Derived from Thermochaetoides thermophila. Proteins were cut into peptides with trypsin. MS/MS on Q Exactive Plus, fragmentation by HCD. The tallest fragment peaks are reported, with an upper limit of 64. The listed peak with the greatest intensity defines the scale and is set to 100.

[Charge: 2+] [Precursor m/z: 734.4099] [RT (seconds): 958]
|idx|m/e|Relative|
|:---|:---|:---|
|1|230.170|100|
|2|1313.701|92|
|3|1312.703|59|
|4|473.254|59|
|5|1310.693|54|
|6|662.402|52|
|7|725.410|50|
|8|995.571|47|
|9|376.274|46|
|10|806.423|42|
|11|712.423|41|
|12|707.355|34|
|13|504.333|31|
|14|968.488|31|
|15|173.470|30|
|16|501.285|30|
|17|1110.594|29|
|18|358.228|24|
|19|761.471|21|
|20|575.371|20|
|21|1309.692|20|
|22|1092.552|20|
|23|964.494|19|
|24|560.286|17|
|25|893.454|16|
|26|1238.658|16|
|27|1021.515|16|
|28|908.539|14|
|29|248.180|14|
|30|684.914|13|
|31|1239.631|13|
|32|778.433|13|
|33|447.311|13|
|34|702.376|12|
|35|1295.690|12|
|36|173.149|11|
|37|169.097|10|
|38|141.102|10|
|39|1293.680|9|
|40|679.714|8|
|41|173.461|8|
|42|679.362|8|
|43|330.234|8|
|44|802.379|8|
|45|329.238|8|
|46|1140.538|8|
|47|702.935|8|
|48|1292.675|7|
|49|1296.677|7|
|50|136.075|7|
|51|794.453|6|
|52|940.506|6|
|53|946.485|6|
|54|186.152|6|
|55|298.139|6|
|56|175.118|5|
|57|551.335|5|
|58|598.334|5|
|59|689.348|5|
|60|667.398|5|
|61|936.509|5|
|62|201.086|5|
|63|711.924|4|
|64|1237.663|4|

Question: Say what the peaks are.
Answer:
376.274	y1
447.311	y2
504.333	y3
575.371	y4
662.402	y5
761.471	y6
908.539	y7
995.571	y8
1110.594	y9
358.228	b1
473.254	b2
560.286	b3
707.355	b4
806.423	b5
893.454	b6
964.494	b7
1021.515	b8
1092.552	b9
689.348	b4-H2O
946.485	b7-H2O
330.234	a1
679.362	a4
778.433	a5
725.410	precursor-H2O(2+)
230.170	intact tag

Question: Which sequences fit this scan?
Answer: (+229.16)-QDSFVSAGAK(+229.16) (confidence 0.99)

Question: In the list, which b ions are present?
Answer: b1, b2, b3, b4, b5, b6, b7, b8 and b9.

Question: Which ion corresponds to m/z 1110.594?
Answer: m/z 1110.594: y9, the last 9 residues (DSFVSAGAK), charge 1+.

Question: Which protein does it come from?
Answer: Zinc finger domain-containing protein (CTHT_0058170, G0SCR6, Chaetomium thermophilum), residues 168 to 177.

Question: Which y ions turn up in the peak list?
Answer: y1, y2, y3, y4, y5, y6, y7, y8 and y9.